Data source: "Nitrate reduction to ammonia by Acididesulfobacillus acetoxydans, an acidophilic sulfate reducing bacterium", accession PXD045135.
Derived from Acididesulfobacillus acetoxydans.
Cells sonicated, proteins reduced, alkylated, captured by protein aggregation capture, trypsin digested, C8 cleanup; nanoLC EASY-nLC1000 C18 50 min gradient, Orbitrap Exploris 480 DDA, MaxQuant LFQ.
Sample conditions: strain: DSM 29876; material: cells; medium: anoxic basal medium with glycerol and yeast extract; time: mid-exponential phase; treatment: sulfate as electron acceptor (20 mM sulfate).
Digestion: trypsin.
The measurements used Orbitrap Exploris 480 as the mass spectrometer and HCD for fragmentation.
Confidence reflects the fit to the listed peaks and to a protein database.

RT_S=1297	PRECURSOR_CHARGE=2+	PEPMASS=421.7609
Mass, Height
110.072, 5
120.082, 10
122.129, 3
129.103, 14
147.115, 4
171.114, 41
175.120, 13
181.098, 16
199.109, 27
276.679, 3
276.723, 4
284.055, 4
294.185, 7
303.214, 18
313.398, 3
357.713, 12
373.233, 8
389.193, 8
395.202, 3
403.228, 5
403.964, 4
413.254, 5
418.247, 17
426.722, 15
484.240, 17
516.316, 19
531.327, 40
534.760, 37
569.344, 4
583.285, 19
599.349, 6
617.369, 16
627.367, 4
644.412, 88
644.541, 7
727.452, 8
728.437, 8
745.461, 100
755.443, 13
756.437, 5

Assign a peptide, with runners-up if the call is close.
PTLLDRK
P(correct): 99%

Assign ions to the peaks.
147.12 (y(1)), 303.21 (y(2)), 418.25 (y(3)), 531.33 (y(4)), 644.41 (y(5)), 745.46 (y(6)), 373.23 (y(6)^2+), 199.11 (b(2)), 129.10 (y(1)-18), 727.45 (y(6)-18), 728.44 (y(6)-17), 181.10 (b(2)-18), 294.19 (b(3)-18), 171.11 (a(2)), 413.25 (parent-17^2+)

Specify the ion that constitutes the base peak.
The ion at m/z 745.461 is y(6), corresponding to the last 6 residues (TLLDRK), charge 1+.

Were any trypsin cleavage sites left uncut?
Missed sites: 1, after R6.

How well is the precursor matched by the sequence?
m/z (calc) = 421.7584; error = +6.0 ppm.